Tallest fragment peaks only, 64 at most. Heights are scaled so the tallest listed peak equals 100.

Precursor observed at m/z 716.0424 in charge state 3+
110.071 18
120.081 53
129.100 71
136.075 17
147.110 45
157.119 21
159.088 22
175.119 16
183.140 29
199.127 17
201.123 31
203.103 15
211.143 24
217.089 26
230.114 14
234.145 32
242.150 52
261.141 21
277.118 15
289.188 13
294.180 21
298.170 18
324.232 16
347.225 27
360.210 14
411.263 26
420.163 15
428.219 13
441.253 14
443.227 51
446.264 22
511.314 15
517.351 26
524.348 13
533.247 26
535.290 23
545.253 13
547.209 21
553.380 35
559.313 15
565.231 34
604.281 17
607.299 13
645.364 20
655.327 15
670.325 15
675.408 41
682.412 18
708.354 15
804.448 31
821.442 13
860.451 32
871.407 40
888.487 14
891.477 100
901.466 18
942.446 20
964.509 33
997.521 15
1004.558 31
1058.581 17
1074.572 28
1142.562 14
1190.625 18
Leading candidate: ISPLLSDETDALSETQVLSK
Match confidence: very strong, 99%
Alternative assignments: none in contention
Modifications: none
Molecular formula: C92H156N22O36
Share of listed intensity explained: 30%
Measured neutral mass: 2145.105 Da
Residues the ladder does not order: I1-S2, P3-L4, S6-T9, D10-A11, T15-V17
Peak labels: y1 at 147.110, b2 at 201.123, y2 at 234.145, y3 at 347.225, b4 at 411.263, b5 at 524.348, internal PLLSDE at 655.327, y6 at 675.408, y7 at 804.448, y8 at 891.477, y18-H2O++ at 964.509, y9 at 1004.558, y10-NH3 at 1058.581, b11 at 1142.562, y11 at 1190.625

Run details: The digest was prepared with trypsin.